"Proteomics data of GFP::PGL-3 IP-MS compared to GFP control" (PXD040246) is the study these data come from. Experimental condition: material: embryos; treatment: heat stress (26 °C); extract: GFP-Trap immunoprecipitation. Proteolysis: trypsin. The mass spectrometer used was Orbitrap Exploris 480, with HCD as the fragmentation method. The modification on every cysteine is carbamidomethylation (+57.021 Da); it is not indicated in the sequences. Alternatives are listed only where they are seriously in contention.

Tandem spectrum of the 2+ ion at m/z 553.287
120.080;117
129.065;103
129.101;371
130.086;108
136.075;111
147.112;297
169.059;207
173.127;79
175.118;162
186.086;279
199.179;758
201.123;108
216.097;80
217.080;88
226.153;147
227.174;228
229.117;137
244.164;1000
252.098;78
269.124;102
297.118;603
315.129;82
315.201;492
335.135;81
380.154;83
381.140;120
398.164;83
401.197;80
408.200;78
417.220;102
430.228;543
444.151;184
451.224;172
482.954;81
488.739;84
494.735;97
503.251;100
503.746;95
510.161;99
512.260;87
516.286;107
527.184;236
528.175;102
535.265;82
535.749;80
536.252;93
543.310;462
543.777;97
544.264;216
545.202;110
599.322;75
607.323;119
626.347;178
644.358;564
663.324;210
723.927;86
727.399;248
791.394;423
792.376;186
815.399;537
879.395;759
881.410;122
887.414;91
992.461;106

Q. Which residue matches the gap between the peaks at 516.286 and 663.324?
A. The gap comes to 147.038. The residue that fits is methionine (M) with oxidation, residue mass 147.035.

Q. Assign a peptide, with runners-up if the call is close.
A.
- LLSEM[+15.9949]VQNR (0.99)

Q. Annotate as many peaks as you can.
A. y1 = 175.118; a2 = 199.179; b2 = 227.174; y3 = 417.220; y4 = 516.286; y5-CH4SO = 599.322; y5 = 663.324; y7-CH4SO = 815.399; y7 = 879.395

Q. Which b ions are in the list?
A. b2.

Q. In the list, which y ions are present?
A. y1, y3, y4, y5 and y7.